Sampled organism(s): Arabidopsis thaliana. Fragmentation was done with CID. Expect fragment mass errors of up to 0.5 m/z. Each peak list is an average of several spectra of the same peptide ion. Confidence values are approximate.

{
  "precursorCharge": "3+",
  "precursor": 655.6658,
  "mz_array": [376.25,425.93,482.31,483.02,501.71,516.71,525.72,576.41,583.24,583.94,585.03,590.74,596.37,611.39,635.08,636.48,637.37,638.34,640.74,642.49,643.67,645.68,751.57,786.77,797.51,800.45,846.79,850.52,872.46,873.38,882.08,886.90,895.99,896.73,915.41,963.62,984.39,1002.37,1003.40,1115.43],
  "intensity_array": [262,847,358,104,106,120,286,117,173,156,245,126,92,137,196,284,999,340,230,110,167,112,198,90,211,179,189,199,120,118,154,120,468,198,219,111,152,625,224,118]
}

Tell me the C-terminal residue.
That is lysine (K).

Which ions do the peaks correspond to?
800.45 is y6 | 915.41 is y7 | 1002.37 is y8 | 501.71 is y8++ | 1115.43 is y9 | 751.57 is b6 | 376.25 is b6++ | 850.52 is b7 | 425.93 is b7++ | 963.62 is b8 | 482.31 is b8++ | 895.99 is b15++ | 797.51 is b14-H3PO4++ | 1003.40 is y8 iso1

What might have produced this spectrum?
1. [Dimethyl]-EK[Dimethyl]PLVQVLSDDDS[Phospho]EVK[Dimethyl], probability 99%

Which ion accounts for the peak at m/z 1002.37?
m/z 1002.37 is assigned as y8, that is, the last 8 residues (SDDDSEVK), charge 1+.

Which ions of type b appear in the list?
b6, b7, b8 and b15.

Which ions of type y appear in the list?
y6, y7, y8 and y9.